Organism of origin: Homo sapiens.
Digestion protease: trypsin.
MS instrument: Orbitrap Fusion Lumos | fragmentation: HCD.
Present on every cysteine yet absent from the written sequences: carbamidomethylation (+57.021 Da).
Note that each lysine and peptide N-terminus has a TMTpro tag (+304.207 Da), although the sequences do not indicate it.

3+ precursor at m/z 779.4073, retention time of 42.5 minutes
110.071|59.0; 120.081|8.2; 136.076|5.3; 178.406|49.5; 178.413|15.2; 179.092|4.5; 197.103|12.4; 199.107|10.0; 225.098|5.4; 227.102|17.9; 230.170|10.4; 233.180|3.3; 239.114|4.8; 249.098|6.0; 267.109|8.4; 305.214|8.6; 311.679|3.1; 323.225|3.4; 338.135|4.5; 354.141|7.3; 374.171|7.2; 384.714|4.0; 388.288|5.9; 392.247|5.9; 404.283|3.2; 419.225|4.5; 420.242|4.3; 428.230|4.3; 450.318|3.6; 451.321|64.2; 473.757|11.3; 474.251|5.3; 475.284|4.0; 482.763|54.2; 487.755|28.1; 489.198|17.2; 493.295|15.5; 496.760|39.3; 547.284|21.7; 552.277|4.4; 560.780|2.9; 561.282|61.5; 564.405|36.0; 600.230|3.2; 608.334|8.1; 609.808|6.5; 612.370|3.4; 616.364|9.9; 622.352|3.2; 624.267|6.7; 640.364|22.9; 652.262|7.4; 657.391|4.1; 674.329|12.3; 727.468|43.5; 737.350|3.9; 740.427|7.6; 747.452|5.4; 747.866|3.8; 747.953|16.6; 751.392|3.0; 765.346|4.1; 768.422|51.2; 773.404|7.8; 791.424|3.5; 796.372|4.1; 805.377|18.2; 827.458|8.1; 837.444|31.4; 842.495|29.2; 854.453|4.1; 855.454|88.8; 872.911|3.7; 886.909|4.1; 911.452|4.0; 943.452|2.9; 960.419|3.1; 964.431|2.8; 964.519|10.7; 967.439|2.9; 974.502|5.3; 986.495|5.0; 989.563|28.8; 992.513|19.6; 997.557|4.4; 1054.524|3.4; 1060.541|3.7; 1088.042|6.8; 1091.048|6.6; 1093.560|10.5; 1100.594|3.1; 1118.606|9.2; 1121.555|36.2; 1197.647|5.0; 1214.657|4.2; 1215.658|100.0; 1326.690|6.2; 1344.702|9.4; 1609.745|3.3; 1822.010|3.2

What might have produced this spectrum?
STFQSHEPEFDYLK
How sure: 99%

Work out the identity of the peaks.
{"imm H": 110.071, "imm F": 120.081, "imm Y": 136.076, "internal SH-CO": 197.103, "internal EP-CO": 199.107, "internal SH": 225.098, "internal EP": 227.102, "internal HE-CO": 239.114, "internal HE-H2O": 249.098, "internal HE": 267.109, "whole tag": 305.214, "internal SHE": 354.141, "internal PEF": 374.171, "b1": 392.247, "y1": 451.321, "b2-H2O": 475.284, "b6-H2O++": 487.755, "internal PEFD": 489.198, "b2": 493.295, "b6++": 496.760, "b7-H2O++": 552.277, "b7++": 561.282, "y2": 564.405, "y7++": 608.334, "b8++": 609.808, "a3": 612.370, "b3-H2O": 622.352, "b3": 640.364, "internal PEFDY": 652.262, "b9++": 674.329, "y3": 727.468, "a4": 740.427, "b10++": 747.866, "b4-NH3": 751.392, "internal PEFDYL": 765.346, "b4": 768.422, "prec-H2O+++": 773.404, "b11-H2O++": 796.372, "b11++": 805.377, "a5": 827.458, "b5-H2O": 837.444, "y4": 842.495, "b5": 855.454, "b12++": 886.909, "b13++": 943.452, "a6": 964.519, "b6-H2O": 974.502, "y5": 989.563, "b6": 992.513, "a7": 1093.560, "y6-H2O": 1100.594, "y6": 1118.606, "b7": 1121.555, "y7-H2O": 1197.647, "y7": 1215.658, "y8-H2O": 1326.690, "y8": 1344.702, "b11": 1609.745}